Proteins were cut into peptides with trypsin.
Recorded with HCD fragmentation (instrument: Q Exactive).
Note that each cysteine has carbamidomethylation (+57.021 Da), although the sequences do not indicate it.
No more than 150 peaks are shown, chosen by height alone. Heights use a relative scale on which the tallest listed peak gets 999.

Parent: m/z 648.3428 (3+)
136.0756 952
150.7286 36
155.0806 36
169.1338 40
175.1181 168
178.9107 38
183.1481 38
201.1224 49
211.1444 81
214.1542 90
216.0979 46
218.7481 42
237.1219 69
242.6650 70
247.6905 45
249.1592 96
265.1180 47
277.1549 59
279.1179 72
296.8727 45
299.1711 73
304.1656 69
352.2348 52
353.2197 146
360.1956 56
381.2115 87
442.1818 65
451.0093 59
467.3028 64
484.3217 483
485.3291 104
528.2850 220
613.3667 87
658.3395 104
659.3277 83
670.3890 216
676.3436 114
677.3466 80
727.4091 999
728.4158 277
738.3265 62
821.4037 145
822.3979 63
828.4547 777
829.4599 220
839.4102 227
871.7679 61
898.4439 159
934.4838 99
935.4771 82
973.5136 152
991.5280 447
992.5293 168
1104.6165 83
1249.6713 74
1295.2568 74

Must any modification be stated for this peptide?
No modification to report.

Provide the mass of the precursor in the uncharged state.
By the relation M = (m/z − 1.00728) × 3, M is 1942.007 Da.

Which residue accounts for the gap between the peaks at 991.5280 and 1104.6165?
The peaks are 113.0885 apart, matching leucine or isoleucine (L/I) with residue mass 113.0841.

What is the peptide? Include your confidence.
- QLGVFMYIYTGGEPLVR - almost certain

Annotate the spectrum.
y1: 175.12
y4: 484.32
y4(2+): 242.67
y5: 613.37
y6: 670.39
y7: 727.41
y8: 828.45
y9: 991.53
y10: 1104.62
b3: 299.17
b6: 676.34
b7: 839.41
y4-NH3: 467.30
y9-H2O: 973.51
y11-H2O: 1249.67
b4-NH3: 381.21
b5-NH3: 528.29
b6-H2O: 658.34
b6-NH3: 659.33
b7-H2O: 821.40
b8-H2O: 934.48
a2: 214.15
internal PL-CO: 183.15
internal PL: 211.14
internal TGG: 216.10
internal YT-CO: 237.12
internal YI-CO: 249.16
internal YT: 265.12
internal YI: 277.15
internal FM: 279.12
internal GVF: 304.17
internal FMY: 442.18
Imm-Y: 136.08
y4 M+1: 485.33
b6 M+1: 677.35
y7 M+1: 728.42
y8 M+1: 829.46
y9 M+1: 992.53

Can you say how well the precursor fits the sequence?
Theoretical m/z = 648.3414, thus error = +2.2 ppm.